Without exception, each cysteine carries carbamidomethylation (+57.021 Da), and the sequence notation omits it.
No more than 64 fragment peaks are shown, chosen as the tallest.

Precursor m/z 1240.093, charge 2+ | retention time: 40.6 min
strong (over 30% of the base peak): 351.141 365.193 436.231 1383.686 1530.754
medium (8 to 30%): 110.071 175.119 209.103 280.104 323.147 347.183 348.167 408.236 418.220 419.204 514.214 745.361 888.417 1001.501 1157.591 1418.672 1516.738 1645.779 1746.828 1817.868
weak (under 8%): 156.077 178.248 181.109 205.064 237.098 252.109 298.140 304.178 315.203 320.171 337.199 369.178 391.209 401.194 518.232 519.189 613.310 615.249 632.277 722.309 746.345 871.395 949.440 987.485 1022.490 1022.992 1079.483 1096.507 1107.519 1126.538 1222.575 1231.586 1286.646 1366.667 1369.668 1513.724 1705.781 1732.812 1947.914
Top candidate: LNHAPEATDFPEGIIELNNNDR
How sure: firm
PTMs: none
Elemental formula: C106H163N31O38
Bond coverage: 15 of 21
Species: Prevotella intermedia
Measured neutral mass: 2478.171 Da
Order not fixed by the main ion series: L1-N2, P5-E6, G13-I14, I15-E16, N19-D21
What each peak is: 110.071 (imm. H) | 175.119 (y1+) | 181.109 (internal-HA-CO) | 209.103 (internal-HA) | 252.109 (internal-NH) | 298.140 (internal-APE) | 323.147 (internal-NHA) | 337.199 (a3+) | 347.183 (b3-H2O+) | 348.167 (b3-NH3+) | 365.193 (b3+) | 369.178 (internal-APEA) | 408.236 (a4+) | 418.220 (b4-H2O+) | 419.204 (b4-NH3+) | 436.231 (b4+) | 514.214 (internal-PEATD) | 518.232 (y4+) | 615.249 (y5-NH3+) | 632.277 (y5+) | 745.361 (y6+) | 949.440 (b9+) | 987.485 (y8+) | 1022.490 (y18++) | 1022.992 (y18++ isotope) | 1079.483 (b10-NH3+) | 1096.507 (b10+) | 1126.538 (y20++) | 1157.591 (y10+) | 1231.586 (precursor-NH3++) | 1286.646 (y11+) | 1366.667 (y12-NH3+) | 1383.686 (y12+) | 1513.724 (y13-NH3+) | 1530.754 (y13+) | 1645.779 (y14+) | 1746.828 (y15+) | 1817.868 (y16+)

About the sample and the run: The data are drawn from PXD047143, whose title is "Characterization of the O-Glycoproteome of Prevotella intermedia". The biological source of the sample is Prevotella intermedia ATCC 25611 = DSM 20706. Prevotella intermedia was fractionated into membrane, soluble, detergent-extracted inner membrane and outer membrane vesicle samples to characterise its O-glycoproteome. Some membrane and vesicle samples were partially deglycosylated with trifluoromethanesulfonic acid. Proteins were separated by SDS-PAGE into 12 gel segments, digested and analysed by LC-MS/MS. Conditions of this sample: strain: ATCC 25611. Peptides were produced with trypsin as the protease. The spectra were recorded on Orbitrap Fusion Lumos.